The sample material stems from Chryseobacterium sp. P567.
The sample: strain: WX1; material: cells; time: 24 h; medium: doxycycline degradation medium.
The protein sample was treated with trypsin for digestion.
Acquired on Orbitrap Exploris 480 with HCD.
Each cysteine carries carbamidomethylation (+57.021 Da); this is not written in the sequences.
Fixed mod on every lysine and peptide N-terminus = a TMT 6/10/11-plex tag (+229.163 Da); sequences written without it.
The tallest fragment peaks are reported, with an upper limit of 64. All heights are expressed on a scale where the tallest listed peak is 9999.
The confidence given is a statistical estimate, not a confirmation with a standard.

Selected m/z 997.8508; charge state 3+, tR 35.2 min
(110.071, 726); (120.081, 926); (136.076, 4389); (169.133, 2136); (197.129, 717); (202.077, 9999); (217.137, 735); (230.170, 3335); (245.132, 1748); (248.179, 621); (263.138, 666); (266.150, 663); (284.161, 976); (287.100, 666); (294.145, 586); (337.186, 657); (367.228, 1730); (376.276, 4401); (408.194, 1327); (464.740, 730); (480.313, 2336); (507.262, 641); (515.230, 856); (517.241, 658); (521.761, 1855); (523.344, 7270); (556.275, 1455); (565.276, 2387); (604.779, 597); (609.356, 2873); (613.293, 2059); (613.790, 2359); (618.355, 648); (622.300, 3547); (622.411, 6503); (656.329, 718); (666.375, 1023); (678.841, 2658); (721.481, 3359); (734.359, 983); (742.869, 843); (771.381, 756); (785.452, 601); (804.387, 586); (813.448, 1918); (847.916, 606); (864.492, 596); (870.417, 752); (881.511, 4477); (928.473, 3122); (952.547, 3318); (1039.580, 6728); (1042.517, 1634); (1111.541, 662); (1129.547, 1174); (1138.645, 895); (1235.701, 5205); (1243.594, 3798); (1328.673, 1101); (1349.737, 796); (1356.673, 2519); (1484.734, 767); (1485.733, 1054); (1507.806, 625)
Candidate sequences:
1) HIEGFDNSNIQGTNPVSACVVFK - confident, 99%
Mods: only the fixed ones | Elemental formula: C126[13C]8H209N33[15N]2O40S
Annotation:
  523.34 y2+
  1039.58 y7+
  622.41 y3+
  1235.70 y9+
  881.51 y5+
  376.28 y1+
  1243.59 b9+
  622.30 b9++
  721.48 y4+
  230.17 tag ion
  952.55 y6+
  928.47 b6+
  609.36 b3+
  678.84 b10++
  1356.67 b10+
  565.28 b8++
  613.79 b9-NH3++
  480.31 b2+
  169.13 int(PV-CO)
  613.29 b9-H2O++
  813.45 b5+
  521.76 b7++
  367.23 b1+
  1042.52 b7+
  556.28 b8-H2O++
  1129.55 b8+
  1328.67 a10+
  1485.73 b11+ iso1
  666.38 b4+
  734.36 b11-NH3++
  284.16 int(PVS)
  120.08 F immonium
  1138.65 y8+
  515.23 int(PVSAC)
  742.87 b11++
  1349.74 y10+
  1484.73 b11+
  771.38 b12++
  870.42 b14-NH3++
  464.74 b6++
  110.07 H immonium
  197.13 int(PV)
  266.15 int(PVS-H2O)
  1111.54 b8-H2O+
  618.36 y9++
  1507.81 y12+
  785.45 a5+
  864.49 y5-NH3+